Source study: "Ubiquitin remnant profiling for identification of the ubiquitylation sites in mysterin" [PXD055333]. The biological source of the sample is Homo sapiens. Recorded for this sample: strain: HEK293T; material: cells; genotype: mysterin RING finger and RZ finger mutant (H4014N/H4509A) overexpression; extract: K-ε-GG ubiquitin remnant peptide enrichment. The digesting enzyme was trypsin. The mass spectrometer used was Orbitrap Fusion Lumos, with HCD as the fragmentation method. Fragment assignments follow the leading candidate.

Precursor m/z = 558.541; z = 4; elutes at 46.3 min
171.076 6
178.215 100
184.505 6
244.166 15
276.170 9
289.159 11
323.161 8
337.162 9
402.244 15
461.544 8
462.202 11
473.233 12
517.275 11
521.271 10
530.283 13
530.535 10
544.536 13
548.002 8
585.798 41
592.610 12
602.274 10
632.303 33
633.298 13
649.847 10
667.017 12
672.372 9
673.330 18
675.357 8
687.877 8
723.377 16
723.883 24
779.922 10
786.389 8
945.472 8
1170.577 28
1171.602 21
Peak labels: 289.159 (y2), 402.244 (y3), 517.275 (y4), 632.303 (y5), 945.472 (y7), 1170.577 (y9), 585.798 (y9 2+), 649.847 (y10 2+), 723.377 (y11 2+), 779.922 (y12 2+), 672.372 (y16 3+), 473.233 (b4), 602.274 (b5), 337.162 (b6 2+), 786.389 (b7), 276.170 (internal FK), 723.883 (y11 2+ isotope)
Rank 1: TDKQEALFKPQAK(+114.04)DDINR [confident]
Mods: a diglycine remnant of ubiquitin on K13
Molecular formula: C95H155N29O33
Calculated mass: 2230.1342 Da
Cleavages seen: 12 of 17
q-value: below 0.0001
Protein match: TRAF family member-associated NF-kappa-B activator (TANK, Q92844)
Organism: Homo sapiens
Neutral mass: 2230.135 Da